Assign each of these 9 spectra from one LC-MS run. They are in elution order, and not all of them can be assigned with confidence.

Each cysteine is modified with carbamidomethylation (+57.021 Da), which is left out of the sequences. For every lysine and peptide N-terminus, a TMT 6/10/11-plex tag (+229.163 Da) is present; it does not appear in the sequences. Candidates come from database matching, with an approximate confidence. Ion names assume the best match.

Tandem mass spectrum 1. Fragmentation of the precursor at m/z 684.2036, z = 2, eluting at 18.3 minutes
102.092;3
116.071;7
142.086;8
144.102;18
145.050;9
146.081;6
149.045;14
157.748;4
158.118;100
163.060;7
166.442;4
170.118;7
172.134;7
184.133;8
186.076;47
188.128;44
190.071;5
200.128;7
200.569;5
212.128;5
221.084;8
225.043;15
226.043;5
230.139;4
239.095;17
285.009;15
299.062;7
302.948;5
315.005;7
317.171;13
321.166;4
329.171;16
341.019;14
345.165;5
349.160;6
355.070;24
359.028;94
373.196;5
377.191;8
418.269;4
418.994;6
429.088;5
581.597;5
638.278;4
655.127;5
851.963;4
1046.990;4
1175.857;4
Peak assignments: -
Proposed sequence: unknown

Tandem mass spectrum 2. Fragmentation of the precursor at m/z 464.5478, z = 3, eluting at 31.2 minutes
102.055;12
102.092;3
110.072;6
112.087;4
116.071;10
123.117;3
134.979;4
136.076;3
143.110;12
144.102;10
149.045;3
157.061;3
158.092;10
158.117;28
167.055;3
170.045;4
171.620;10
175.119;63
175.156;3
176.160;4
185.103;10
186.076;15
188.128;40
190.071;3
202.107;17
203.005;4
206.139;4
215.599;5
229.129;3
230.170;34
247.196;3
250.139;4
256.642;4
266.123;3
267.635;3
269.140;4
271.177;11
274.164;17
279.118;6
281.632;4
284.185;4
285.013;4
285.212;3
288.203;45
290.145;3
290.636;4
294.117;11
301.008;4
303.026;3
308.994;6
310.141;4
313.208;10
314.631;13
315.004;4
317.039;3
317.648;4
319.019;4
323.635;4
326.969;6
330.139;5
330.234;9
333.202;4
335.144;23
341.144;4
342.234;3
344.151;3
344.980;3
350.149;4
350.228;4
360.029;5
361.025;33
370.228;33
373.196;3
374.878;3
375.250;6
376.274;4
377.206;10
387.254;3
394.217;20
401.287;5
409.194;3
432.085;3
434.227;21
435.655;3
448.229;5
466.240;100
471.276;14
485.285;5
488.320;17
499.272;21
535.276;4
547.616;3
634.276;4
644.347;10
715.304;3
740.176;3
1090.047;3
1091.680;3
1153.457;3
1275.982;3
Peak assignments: -
Proposed sequence: unidentified

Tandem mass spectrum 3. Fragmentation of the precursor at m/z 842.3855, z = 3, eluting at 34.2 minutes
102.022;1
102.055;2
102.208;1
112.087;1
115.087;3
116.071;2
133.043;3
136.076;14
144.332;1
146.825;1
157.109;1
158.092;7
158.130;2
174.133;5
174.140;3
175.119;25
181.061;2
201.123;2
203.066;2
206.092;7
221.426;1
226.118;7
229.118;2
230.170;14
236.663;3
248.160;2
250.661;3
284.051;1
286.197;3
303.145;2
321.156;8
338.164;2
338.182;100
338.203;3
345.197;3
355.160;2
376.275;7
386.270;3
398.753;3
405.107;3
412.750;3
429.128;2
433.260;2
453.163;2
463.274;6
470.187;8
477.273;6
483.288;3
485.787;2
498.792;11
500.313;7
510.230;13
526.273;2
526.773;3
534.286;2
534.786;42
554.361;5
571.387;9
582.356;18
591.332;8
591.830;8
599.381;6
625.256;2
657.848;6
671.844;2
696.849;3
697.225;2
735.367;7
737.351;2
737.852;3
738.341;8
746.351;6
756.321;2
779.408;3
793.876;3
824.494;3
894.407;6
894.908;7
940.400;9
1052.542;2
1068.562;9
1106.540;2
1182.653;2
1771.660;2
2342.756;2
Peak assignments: 338.18: y2; 534.79: b7++; 175.12: y1; 582.36: b3-NH3; 230.17: intact tag; 136.08: imm. Y; 510.23: y4; 1068.56: b7; 571.39: a3; 940.40: y8; 321.16: y2-NH3; 470.19: int. PQED; 591.83: b8++ M+1; 738.34: y6; 591.33: b8++; 894.91: b13++ M+1; 158.09: y1-NH3; 500.31: b2; 226.12: int. PQ; 477.27: b6++; 599.38: b3; 894.41: b13++; 412.75: b5++; 386.27: b1; 250.66: b2++; 405.11: int. CED; 483.29: b2-NH3; 133.04: imm. C(cam); 824.49: b5; 526.77: b7-NH3++ M+1; 229.12: int. DI; 355.16: int. PQE; 526.27: b7-NH3++; 625.26: y5; 201.12: int. DI-CO; 102.06: imm. E; 203.07: int. DS; 112.09: imm. R-NH3; 157.11: y1-H2O
Proposed sequence: RNVPQEDICEDSDIDGDYR
Match confidence: 99%
Next best: none close
Calculated monoisotopic mass: 2524.1339 Da | Cleavages seen: 13 of 18 | Residues whose order the peaks leave open: P4-Q5, C9-D11, S12-D13, G16-D17

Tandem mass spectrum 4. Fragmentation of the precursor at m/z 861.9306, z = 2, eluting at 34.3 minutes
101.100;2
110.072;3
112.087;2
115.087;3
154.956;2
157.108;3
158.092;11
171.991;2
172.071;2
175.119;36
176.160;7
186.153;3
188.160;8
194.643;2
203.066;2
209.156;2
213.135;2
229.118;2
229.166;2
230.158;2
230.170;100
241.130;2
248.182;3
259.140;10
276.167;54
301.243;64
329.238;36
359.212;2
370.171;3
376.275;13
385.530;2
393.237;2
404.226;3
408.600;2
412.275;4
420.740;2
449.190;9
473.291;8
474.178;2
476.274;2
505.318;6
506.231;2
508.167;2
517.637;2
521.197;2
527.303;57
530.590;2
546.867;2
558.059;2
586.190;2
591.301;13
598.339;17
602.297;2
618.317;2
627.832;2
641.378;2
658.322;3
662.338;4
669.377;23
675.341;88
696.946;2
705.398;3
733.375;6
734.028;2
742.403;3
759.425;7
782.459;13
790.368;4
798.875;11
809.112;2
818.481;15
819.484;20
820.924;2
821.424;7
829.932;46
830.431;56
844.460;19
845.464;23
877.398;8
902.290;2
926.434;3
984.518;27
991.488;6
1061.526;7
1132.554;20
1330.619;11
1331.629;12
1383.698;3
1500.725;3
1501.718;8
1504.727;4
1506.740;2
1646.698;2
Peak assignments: 230.17: intact tag; 675.34: y6; 301.24: a1; 527.30: b3-CH4SO; 830.43: precursor-CH4SO++ M+1; 276.17: y2; 829.93: precursor-CH4SO++; 175.12: y1; 329.24: b1; 984.52: b8-CH4SO; 669.38: b5-CH4SO; 1132.55: y11; 598.34: b4-CH4SO; 782.46: b6-CH4SO; 591.30: b3; 1331.63: y13-CH4SO M+1; 1330.62: y13-CH4SO; 158.09: y1-NH3; 259.14: y2-NH3; 877.40: y8; 1061.53: y10; 733.38: b5; 662.34: b4; 790.37: y7; 412.28: b2-CH4SO; 157.11: y1-H2O; 658.32: y6-NH3; 1383.70: b12-CH4SO; 476.27: b2; 112.09: imm. R-NH3; 618.32: y5
Proposed sequence: VM[Oxidation]DAALSDGNVETR
Match confidence: 99%
Next best: none close
Calculated monoisotopic mass: 1721.8457 Da | Cleavages seen: 11 of 13 | Residues whose order the peaks leave open: N10-E12

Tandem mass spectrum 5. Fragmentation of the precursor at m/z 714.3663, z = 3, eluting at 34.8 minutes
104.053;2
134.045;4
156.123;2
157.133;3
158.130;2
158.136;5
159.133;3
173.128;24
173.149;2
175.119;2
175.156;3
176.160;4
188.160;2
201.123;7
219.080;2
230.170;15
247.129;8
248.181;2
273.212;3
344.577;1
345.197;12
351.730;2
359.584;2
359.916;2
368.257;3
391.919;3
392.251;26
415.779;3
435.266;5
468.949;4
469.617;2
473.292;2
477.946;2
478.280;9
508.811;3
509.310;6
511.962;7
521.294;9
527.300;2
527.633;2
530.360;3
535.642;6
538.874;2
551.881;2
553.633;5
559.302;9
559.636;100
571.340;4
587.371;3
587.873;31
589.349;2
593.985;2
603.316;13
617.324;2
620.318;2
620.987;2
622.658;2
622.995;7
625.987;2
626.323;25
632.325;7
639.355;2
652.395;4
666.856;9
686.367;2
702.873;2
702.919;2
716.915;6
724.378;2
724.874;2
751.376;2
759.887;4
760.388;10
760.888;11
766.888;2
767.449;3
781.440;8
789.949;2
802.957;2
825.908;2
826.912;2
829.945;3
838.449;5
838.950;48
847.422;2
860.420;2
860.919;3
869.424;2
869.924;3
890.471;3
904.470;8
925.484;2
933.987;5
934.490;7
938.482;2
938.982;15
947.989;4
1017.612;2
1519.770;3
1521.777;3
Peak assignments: 838.95: b8++; 587.87: b4++; 230.17: intact tag; 938.98: b10-H2O++; 345.20: b1; 247.13: y2; 781.44: b7++; 904.47: b9++; 716.92: b6++; 947.99: b10++; 134.05: y1; 652.40: b5++; 530.36: b3++; 829.95: b8-H2O++; 104.05: imm. M; 351.73: b2++
Proposed sequence: DKKDEEEDMSLD
Match confidence: 99%
Next best: none close
Calculated monoisotopic mass: 2140.0814 Da | Cleavages seen: 11 of 11 | Residues whose order the peaks leave open: none

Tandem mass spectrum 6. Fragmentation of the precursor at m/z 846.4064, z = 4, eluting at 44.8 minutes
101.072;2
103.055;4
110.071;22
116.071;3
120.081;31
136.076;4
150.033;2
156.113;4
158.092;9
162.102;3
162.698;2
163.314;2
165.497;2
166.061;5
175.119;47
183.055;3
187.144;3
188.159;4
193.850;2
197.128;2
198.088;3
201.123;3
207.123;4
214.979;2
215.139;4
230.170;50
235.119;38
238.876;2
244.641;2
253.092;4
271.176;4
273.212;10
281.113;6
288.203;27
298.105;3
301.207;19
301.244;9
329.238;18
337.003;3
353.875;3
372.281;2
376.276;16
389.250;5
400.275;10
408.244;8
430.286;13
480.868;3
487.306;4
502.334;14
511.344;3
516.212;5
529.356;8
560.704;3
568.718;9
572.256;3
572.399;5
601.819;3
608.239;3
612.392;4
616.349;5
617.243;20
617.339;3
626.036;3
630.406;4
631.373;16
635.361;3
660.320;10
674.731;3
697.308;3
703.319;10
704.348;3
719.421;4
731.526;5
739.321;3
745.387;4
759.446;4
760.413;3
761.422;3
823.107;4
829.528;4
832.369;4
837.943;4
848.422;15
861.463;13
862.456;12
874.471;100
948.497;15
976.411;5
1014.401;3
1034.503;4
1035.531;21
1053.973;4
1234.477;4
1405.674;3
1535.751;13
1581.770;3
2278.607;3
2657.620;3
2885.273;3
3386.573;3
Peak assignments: 874.47: b6; 230.17: intact tag; 175.12: y1; 235.12: int. PH; 288.20: y2; 110.07: imm. H; 1035.53: y9; 329.24: b1; 631.37: y5; 948.50: y8; 502.33: y4; 861.46: y7; 430.29: b2; 158.09: y1-NH3; 301.24: a1; 529.36: b3; 389.25: y3; 612.39: b4-H2O; 759.45: b5; 271.18: y2-NH3; 630.41: b4; 207.12: int. PH-CO; 215.14: int. LT; 253.09: int. HD; 1053.97: b17++; 187.14: int. LT-CO; 511.34: b3-H2O; 760.41: y6; 201.12: int. TV; 197.13: int. LT-H2O; 101.07: imm. Q
Proposed sequence: VTVTEDPHIDSHDNDSDIQSSTEELTLR
Match confidence: 99%
Next best: none close
Calculated monoisotopic mass: 3381.6011 Da | Cleavages seen: 16 of 27 | Residues whose order the peaks leave open: P7-D17, I18-Q19

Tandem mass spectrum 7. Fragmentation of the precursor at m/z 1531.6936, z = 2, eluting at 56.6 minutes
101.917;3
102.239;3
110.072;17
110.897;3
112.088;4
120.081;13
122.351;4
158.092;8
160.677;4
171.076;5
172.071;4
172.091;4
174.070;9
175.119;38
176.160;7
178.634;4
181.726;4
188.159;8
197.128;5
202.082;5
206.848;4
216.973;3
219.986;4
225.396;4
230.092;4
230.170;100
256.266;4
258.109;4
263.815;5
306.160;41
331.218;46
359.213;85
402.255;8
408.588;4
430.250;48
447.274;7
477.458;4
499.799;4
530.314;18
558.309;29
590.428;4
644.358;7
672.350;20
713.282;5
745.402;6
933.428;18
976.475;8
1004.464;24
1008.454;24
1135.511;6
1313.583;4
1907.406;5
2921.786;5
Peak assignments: 230.17: intact tag; 359.21: b1; 430.25: b2; 331.22: a1; 306.16: y2; 175.12: y1; 558.31: b3; 1008.45: y8; 1004.46: b7; 672.35: b4; 933.43: b6; 530.31: a3; 120.08: imm. F; 976.48: a7; 402.26: a2; 158.09: y1-NH3; 644.36: a4; 1135.51: b8; 202.08: int. SN; 258.11: int. QE; 112.09: imm. R-NH3
Proposed sequence: EAQNTCAMLTTFNEVDMSNIQEMR
Match confidence: 90%
Next best: none close
Calculated monoisotopic mass: 3061.3816 Da | Cleavages seen: 10 of 23 | Residues whose order the peaks leave open: T5-C6, L9-D16, M17-E22

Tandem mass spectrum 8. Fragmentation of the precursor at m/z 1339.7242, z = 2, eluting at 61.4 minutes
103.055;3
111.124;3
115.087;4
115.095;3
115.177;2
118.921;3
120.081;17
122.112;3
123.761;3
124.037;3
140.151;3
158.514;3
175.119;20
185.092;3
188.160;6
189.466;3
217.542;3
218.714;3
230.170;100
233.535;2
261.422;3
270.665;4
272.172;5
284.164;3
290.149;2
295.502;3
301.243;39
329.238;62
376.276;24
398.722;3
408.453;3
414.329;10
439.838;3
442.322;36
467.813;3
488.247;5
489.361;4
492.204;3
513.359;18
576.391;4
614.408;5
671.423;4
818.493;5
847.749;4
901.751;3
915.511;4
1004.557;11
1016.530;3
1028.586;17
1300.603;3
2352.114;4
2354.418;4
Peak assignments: 230.17: intact tag; 329.24: b1; 301.24: a1; 442.32: b2; 175.12: y1; 513.36: b3; 1028.59: y9; 120.08: imm. F; 1004.56: b8; 414.33: a2; 614.41: b4; 272.17: y2; 818.49: b6; 671.42: b5; 915.51: y8
Proposed sequence: VIATGFADLGFDVDIGPLFQTPR
Match confidence: 98%
Next best: none close
Calculated monoisotopic mass: 2677.4318 Da | Cleavages seen: 11 of 22 | Residues whose order the peaks leave open: A7-D8, L9-D14, G16-T21

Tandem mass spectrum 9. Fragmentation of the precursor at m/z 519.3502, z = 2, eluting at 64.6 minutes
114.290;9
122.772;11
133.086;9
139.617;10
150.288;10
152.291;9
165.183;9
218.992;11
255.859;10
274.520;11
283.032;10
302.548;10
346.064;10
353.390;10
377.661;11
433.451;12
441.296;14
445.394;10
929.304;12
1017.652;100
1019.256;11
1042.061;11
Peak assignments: -
Proposed sequence: not identified

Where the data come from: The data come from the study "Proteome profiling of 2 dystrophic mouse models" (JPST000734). Sample: Mus musculus. The sample: strain: C57BL/6 background; material: tibialis anterior muscle; health: mixed: healthy and Duchenne muscular dystrophy models; time: 16 weeks of age; multiplexed genotypes: wild type, mdx, mdx52 (3 mice each); fraction: IEF fraction 12. Protease for the digest: trypsin. Spectra were recorded on Q Exactive using HCD fragmentation.